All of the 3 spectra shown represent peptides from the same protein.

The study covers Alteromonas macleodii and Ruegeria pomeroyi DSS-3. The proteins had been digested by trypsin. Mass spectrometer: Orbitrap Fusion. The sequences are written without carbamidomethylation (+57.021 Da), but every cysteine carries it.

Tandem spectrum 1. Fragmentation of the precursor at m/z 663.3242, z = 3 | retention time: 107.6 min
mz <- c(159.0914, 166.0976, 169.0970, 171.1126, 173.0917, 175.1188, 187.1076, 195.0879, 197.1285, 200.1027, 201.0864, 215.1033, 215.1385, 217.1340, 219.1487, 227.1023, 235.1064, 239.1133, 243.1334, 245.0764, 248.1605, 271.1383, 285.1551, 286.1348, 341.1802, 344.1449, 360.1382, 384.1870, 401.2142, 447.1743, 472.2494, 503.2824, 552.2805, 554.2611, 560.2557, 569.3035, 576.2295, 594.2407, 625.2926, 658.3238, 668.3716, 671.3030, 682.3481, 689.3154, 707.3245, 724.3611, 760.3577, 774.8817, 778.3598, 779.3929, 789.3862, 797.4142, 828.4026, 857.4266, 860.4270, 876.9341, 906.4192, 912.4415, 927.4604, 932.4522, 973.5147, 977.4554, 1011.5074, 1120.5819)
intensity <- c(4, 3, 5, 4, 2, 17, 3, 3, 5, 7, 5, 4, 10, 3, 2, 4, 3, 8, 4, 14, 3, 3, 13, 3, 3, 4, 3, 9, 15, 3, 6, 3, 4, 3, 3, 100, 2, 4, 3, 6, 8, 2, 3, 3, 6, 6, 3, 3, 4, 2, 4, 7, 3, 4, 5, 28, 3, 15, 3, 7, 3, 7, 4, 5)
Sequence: FSTEEIAQAVDEVPAPER (confident)
Explained peaks:
y1 +R 175.1188
y3 +PE 401.2142
y4 +A 472.2494
y5 +P 569.3035
y5²⁺ 285.1551
y6 +V 668.3716
y7 +E 797.4142
y8 +D 912.4415
y9 +V 1011.5074
b2 +FS 235.1064
b5 +TEE 594.2407
b6 +I 707.3245
b7 +A 778.3598
b8 +Q 906.4192
b9 +A 977.4554
y3-NH3 384.1870
y5-NH3 552.2805
b5-H2O 576.2295
b6-H2O 689.3154
b7-H2O 760.3577
int(PA) 169.0970
int(AV) 171.1126
int(VD-CO) 187.1076
int(VP) 197.1285
int(AQ) 200.1027
int(VD) 215.1033
int(EI-CO) 215.1385
int(PE) 227.1023
int(EI) 243.1334
int(DE) 245.0764
int(AQA) 271.1383
int(VDE) 344.1449
int(TEE) 360.1382
int(STEE) 447.1743

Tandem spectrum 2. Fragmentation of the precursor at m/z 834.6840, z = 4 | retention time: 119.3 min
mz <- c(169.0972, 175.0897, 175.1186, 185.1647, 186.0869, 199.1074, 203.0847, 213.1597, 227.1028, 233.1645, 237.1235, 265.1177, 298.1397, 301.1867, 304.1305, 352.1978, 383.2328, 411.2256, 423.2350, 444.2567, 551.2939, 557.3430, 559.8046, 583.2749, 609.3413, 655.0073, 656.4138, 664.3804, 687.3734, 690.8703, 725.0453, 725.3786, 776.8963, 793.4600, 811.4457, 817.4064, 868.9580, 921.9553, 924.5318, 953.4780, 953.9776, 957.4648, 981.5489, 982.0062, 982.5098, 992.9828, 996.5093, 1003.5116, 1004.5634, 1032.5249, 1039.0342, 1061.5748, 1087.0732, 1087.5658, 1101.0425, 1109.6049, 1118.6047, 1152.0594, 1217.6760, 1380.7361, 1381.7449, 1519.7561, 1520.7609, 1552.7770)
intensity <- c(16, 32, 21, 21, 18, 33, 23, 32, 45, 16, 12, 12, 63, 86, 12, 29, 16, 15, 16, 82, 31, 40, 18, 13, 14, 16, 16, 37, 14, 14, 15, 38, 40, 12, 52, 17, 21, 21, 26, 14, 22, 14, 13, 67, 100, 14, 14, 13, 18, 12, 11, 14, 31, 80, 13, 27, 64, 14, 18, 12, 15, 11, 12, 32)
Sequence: TIHAGAIFLGQYTPEAIGDYVGGPNHVLPTAR (confident)
Explained peaks:
y1 +R 175.1186
y4 +PTA 444.2567
y5 +L 557.3430
y6 +V 656.4138
y7 +H 793.4600
y9 +PN 1004.5634
y10 +G 1061.5748
y11 +G 1118.6047
y11²⁺ 559.8046
y12 +V 1217.6760
y12²⁺ 609.3413
y13 +Y 1380.7361
y13²⁺ 690.8703
y15 +GD 1552.7770
y15²⁺ 776.8963
y17²⁺ +AI 868.9580
y19²⁺ +PE 982.0062
y19³⁺ 655.0073
y20²⁺ +T 1032.5249
b3 +TIH 352.1978
b4 +A 423.2350
b6 +GA 551.2939
b7 +I 664.3804
b8 +F 811.4457
b9 +L 924.5318
b10 +G 981.5489
b11 +Q 1109.6049
b13²⁺ +YT 687.3734
b21-NH3²⁺ 1101.0425
int(VL-CO) 185.1647
int(GQ) 186.0869
int(TP) 199.1074
int(VL) 213.1597
int(PE) 227.1028
int(YT-CO) 237.1235
int(YT) 265.1177
int(PEA) 298.1397
int(PEAI) 411.2256
int(PEAIGD) 583.2749
y19²⁺ isotope 982.5098
y13 isotope 1381.7449

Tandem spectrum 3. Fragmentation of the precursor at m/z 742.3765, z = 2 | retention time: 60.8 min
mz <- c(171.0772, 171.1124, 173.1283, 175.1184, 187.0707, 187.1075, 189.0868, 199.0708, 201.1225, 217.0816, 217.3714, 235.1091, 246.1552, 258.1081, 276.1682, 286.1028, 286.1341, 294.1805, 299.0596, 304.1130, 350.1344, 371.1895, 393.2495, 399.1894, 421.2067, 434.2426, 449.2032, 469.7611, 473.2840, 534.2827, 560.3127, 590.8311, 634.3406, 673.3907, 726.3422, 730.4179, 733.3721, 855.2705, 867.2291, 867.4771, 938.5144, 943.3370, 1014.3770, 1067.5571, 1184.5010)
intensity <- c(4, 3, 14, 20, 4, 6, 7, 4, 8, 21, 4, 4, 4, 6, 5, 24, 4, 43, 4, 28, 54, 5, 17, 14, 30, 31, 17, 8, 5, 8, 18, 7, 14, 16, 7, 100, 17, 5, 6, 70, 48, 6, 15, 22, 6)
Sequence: SESLEAHGLSVQAR (confident)
Explained peaks:
y1 +R 175.1184
y2 +A 246.1552
y4 +VQ 473.2840
y5 +S 560.3127
y7 +GL 730.4179
y8 +H 867.4771
y8²⁺ 434.2426
y9 +A 938.5144
y9²⁺ 469.7611
y10 +E 1067.5571
y10²⁺ 534.2827
y12²⁺ +SL 634.3406
b2 +SE 217.0816
b3 +S 304.1130
b2-H2O 199.0708
b3-H2O 286.1028
b4-H2O 399.1894
a2 189.0868
prec-H2O²⁺ 733.3721
int(GL) 171.1124
int(SL-CO) 173.1283
int(SV) 187.1075
int(SL) 201.1225

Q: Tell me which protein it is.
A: Histidinol dehydrogenase (hisD, Q5LL27, Ruegeria pomeroyi).

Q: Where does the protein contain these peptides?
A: FSTEEIAQAVDEVPAPER (68-85), TIHAGAIFLGQYTPEAIGDYVGGPNHVLPTAR (343-374), SESLEAHGLSVQAR (414-427).

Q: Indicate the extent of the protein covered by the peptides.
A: 64 of 433 residues (15%).